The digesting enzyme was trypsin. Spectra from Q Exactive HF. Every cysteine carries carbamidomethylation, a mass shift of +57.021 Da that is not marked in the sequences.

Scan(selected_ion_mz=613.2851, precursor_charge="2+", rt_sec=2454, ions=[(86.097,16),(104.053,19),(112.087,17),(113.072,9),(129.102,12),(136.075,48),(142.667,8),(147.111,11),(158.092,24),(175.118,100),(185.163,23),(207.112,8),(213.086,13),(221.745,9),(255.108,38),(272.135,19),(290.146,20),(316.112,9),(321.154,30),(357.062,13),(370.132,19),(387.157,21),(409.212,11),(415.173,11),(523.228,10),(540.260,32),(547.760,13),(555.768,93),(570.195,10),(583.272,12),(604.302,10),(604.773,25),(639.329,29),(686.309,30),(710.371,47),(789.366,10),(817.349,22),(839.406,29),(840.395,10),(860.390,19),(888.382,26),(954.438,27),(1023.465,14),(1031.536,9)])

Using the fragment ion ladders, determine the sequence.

Precursor m/z 613.2851, charge 2+, neutral mass 1224.556 Da.

Here is the y series, read from the C-terminus and starting from water plus a proton (19.018):
y1 175.118: +156.100 = R
y3 409.212: +234.094 = a gap that could be A + Y, or F + S, or H + P
y4 540.260: +131.048 = M
y5 639.329: +99.069 = V
y6 710.371: +71.042 = A
y7 839.406: +129.035 = E
y8 954.438: +115.032 = D
End of the y ladder to MH+: 271.12 = a gap that could be D + R

b-ion series, N-terminus onward, starting at 1.007 (a proton):
b2 272.135: +271.128 = a gap that could be D + R
b3 387.157: +115.022 = D
b? 686.309: +299.152 = a gap that could be L/I + W
b? 817.349: +131.040 = M
b? 888.382: +71.033 = A
Beyond the last b ion, up to the whole peptide (MH+, less water): 319.17 = a gap that could be R + Y

b 888.382 plus y 175.118 differs from the neutral mass plus two protons by 163.07 = Y

Combined: [271.128 Da]DEAVMAYR. These steps give only the mass of each gap.

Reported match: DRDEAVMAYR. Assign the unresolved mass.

Gap 271.128 -> DR (271.128)
Its calculated mass is 1224.556 Da, and the precursor gives 1224.556.

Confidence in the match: almost certain, 99%
Annotation:
  175.118 y1
  409.212 y3
  540.260 y4
  639.329 y5
  710.371 y6
  839.406 y7
  954.438 y8
  555.768 y9++
  272.135 b2
  387.157 b3
  686.309 b6
  817.349 b7
  888.382 b8
  158.092 y1-NH3
  321.154 y2-NH3
  523.228 y4-NH3
  255.108 b2-NH3
  370.132 b3-NH3
  860.390 a8
  604.773 precursor-NH3++
  316.112 int. DEA
  104.053 imm(M)
  112.087 imm(R-NH3)
  136.075 imm(Y)